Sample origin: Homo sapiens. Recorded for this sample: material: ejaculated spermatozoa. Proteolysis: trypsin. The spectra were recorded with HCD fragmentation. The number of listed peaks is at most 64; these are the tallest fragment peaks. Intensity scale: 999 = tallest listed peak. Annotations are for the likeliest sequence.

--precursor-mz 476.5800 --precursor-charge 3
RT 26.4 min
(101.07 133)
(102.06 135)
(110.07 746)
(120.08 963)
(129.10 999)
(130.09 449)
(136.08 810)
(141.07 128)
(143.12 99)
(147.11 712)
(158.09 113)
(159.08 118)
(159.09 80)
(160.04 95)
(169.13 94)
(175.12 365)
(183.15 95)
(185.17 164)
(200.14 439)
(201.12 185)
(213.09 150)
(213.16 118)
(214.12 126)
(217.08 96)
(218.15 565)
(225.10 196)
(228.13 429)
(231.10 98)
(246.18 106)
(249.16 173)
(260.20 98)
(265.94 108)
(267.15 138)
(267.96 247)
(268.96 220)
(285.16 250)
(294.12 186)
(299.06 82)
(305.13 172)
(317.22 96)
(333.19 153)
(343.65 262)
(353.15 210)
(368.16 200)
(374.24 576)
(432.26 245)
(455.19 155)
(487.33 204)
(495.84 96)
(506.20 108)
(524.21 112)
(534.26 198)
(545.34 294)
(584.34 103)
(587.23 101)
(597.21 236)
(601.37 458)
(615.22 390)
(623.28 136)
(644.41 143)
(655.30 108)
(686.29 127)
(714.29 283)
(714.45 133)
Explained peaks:
mz,ion
147.11,y1 +K
218.15,y2 +A
317.22,y3 +V
374.24,y4 +G
487.33,y5 +I
601.37,y6 +N
714.45,y7 +I
231.10,b2 +TE
368.16,b3 +H
455.19,b4 +S
615.22,b5 +C[+57.0215]
714.29,b6 +V
129.10,y1-H2O
130.09,y1-NH3
200.14,y2-H2O
201.12,y2-NH3
584.34,y6-NH3
213.09,b2-H2O
597.21,b5-H2O
587.23,a5
686.29,a6
228.13,internal GVA
285.16,internal NIG
102.06,immonium E
110.07,immonium H
Ranking:
1. TEHSC[+57.0215]VINIGVAK, high
Modifications: carbamidomethylation on C5
Formula: C60H102N18O20S
Calculated monoisotopic mass: 1426.7238 Da
Explained intensity: 53%
Backbone bonds with an ion: 11 of 12